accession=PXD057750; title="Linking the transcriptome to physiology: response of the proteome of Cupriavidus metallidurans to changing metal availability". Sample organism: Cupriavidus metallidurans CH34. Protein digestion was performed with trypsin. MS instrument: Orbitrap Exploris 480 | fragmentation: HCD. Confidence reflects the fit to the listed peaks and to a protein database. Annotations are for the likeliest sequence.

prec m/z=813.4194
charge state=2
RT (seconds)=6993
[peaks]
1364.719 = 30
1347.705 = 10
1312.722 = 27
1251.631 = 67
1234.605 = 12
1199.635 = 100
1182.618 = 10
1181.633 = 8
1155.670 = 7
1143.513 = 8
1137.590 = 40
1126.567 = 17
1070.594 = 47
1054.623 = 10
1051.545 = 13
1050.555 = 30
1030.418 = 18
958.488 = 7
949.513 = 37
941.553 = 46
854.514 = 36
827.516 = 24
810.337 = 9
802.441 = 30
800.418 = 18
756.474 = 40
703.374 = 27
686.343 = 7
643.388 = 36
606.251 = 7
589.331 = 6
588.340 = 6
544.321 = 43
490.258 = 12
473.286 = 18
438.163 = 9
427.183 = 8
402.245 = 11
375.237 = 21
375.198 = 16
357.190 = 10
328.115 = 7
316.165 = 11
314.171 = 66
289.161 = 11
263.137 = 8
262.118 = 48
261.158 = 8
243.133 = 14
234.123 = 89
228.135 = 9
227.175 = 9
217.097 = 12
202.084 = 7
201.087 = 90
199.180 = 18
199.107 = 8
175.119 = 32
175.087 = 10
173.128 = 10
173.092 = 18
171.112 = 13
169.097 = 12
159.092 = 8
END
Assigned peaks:
* 175.119 = y1 +R
* 375.237 = y3 +SL
* 490.258 = y4 +D
* 589.331 = y5 +V
* 703.374 = y6 +N
* 802.441 = y7 +V
* 949.513 = y8 +F
* 1050.555 = y9 +T
* 1137.590 = y10 +S
* 1251.631 = y11 +N
* 1364.719 = y12 +L
* 262.118 = b2 +NF
* 375.198 = b3 +L
* 686.343 = y6-NH3
* 1234.605 = y11-NH3
* 357.190 = b3-H2O
* 234.123 = a2
Proposed peptides:
- NFLNSTFVNVDSLR 99%
Mass error: +2.0 ppm; Intensity explained: 35%; Cleavages seen: 11 of 13; From protein: Molybdopterin oxidoreductase (Rmet_3151, Q1LIK3); Species: Cupriavidus metallidurans; Residues the ladder does not order: N1-F2, S12-L13
Another precursor seems to contribute: AELIEENALVAALNR (2+), giving b2 201.087, y2 289.161, b3 314.171, y3 402.245, y4 473.286, y5 544.321, y6 643.388, y7 756.474, y9 941.553, y10 1070.594, y11 1199.635, y12 1312.722